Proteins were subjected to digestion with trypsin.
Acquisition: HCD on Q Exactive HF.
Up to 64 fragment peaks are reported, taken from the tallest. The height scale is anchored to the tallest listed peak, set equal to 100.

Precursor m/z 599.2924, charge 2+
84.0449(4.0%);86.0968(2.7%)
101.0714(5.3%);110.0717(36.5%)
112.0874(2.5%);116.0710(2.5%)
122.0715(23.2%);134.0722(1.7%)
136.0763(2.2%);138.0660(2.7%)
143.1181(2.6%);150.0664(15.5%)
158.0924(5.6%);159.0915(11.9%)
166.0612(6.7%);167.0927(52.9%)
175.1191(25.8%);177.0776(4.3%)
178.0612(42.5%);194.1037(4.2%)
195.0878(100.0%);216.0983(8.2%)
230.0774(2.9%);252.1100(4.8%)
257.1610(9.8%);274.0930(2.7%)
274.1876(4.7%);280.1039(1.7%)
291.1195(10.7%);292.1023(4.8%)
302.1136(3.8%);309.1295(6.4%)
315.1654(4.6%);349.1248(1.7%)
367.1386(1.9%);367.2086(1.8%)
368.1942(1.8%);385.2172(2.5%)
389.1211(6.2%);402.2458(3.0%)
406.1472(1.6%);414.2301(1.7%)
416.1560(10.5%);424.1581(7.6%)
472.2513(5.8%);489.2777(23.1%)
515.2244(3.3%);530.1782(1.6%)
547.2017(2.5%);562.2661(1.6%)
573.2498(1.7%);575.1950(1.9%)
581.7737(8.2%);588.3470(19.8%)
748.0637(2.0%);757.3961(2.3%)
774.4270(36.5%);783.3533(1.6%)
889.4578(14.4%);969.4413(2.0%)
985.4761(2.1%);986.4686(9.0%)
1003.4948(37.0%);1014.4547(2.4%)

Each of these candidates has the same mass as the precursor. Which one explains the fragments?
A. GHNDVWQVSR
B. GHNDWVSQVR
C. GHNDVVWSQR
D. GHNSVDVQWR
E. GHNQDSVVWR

B, sequence GHNDWVSQVR.

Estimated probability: 0.99
Assignments:
- imm. Q-NH3, 84.0449
- imm. Q, 101.0714
- imm. H, 110.0717
- imm. R-NH3, 112.0874
- y1-NH3, 158.0924
- imm. W, 159.0915
- a2, 167.0927
- y1, 175.1191
- b2-H2O, 177.0776
- b2, 195.0878
- internal SQ, 216.0983
- internal ND, 230.0774
- internal HN, 252.1100
- y2-NH3, 257.1610
- y2, 274.1876
- b3-H2O, 291.1195
- b3-NH3, 292.1023
- internal DW, 302.1136
- b3, 309.1295
- internal VSQ, 315.1654
- internal HND, 367.1386
- y3-NH3, 385.2172
- y3, 402.2458
- b4-H2O, 406.1472
- internal NDW, 416.1560
- b4, 424.1581
- y4-NH3, 472.2513
- y4, 489.2777
- internal NDWV, 515.2244
- y9-NH3++, 562.2661
- y5, 588.3470
- y6-NH3, 757.3961
- y6, 774.4270
- y7, 889.4578
- y8-NH3, 986.4686
- y8, 1003.4948